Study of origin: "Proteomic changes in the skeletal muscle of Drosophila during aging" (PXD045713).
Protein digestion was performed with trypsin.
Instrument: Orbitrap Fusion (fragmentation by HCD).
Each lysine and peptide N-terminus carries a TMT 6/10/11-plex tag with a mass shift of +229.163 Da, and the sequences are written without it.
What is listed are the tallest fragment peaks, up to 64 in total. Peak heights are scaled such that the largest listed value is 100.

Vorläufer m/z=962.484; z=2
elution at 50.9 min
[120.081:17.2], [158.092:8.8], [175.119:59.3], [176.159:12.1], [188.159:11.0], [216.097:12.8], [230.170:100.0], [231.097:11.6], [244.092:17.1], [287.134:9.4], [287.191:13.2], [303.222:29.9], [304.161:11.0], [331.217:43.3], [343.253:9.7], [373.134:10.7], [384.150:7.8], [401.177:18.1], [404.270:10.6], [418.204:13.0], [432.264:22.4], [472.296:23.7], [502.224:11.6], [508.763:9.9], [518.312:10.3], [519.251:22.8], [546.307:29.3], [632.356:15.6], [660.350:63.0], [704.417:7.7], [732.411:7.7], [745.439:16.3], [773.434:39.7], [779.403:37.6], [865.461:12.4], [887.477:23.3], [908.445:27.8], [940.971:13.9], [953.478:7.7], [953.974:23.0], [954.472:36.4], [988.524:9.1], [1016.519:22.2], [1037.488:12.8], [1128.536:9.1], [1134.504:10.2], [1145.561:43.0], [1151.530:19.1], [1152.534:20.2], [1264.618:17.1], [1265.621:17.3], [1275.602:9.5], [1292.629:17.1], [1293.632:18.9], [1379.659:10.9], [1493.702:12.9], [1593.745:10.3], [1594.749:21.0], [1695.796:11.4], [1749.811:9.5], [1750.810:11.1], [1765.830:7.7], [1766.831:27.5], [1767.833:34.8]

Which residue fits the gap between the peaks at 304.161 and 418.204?
The gap equals 114.043 and corresponds to asparagine (N), which has a residue mass of 114.043.

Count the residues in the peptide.
Residues: 14.

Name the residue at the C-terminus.
Arginine [R].

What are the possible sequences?
TTNNLNEEFITNER
Probability correct: 0.99

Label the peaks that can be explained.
{"230.170": "tag ion", "660.350": "b4", "175.119": "y1", "331.217": "b1", "1145.561": "b8", "773.434": "b5", "779.403": "y6", "954.472": "precursor-NH3++ isotope", "303.222": "a1", "546.307": "b3", "908.445": "y7", "887.477": "b6", "953.974": "precursor-NH3++", "519.251": "y4", "432.264": "b2", "1016.519": "b7", "1152.534": "y9 isotope", "1151.530": "y9", "1293.632": "b9 isotope", "401.177": "y3-NH3", "1265.621": "y10 isotope", "120.081": "imm. F", "244.092": "int(NE)", "1292.629": "b9", "1264.618": "y10", "745.439": "a5", "632.356": "a4", "418.204": "y3", "216.097": "int(TN)", "1037.488": "y8", "502.224": "y4-NH3", "304.161": "y2", "373.134": "int(NEE)", "404.270": "a2", "1593.745": "y13", "518.312": "a3", "1134.504": "y9-NH3", "1275.602": "b9-NH3", "287.134": "y2-NH3", "988.524": "a7", "1128.536": "b8-NH3", "158.092": "y1-NH3", "953.478": "precursor-H2O++"}

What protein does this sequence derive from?
Uncharacterized protein, isoform T (CG3950, M9PDW8), residues 1217 to 1230; the same sequence is also encoded elsewhere (other genes: 2).

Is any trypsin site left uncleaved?
None were missed.

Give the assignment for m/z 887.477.
At m/z 887.477 the ion is b6, which denotes the first 6 residues (TTNNLN), charge 1+.

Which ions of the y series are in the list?
y1, y2, y3, y4, y6, y7, y8, y9, y10 and y13.